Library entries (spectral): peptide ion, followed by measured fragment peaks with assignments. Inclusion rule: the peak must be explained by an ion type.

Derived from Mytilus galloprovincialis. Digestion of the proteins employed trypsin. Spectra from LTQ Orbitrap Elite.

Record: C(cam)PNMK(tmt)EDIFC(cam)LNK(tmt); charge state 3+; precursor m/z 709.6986
120.081 24 imm. F
133.043 28 a1
230.096 7 a2
230.170 100 whole tag
258.091 8 b2
355.107 13 b3-NH3
372.133 14 b3
376.275 45 y1
473.295 6 y2-NH3
490.318 52 y2
602.335 23 int. K(tmt)ED
603.403 35 y3
700.398 9 int. PNMK(tmt)
733.374 13 int. MK(tmt)ED
746.404 8 y4-NH3
763.432 56 y4
910.500 44 y5
944.470 17 int. PNMK(tmt)ED
1104.498 21 b7
Reliability: 0.99

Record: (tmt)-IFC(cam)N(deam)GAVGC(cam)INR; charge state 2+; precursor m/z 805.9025
120.080 3 imm. F
133.043 6 imm. C(cam)
175.119 9 y1
218.059 4 int. GC(cam)
230.170 57 whole tag
272.135 7 y2-NH3
289.161 3 y2
315.259 20 a1
317.127 3 int. VGC(cam)
343.254 16 b1
385.219 2 y3-NH3
404.122 2 int. C(cam)N(deam)GA
462.326 2 a2
490.322 8 b2
602.269 3 y5-NH3
619.295 4 y5
650.354 7 b3
718.362 3 y6
765.380 19 b4
822.402 9 b5
829.400 6 y8-NH3
846.424 100 y8
865.444 7 a6
893.437 20 b6
961.451 18 y9
964.509 4 a7
992.504 5 b7
1049.519 6 b8
1121.482 8 y10
1181.558 6 a9
1209.550 3 b9
1268.551 16 y11
1322.643 2 b10
Reliability: 0.99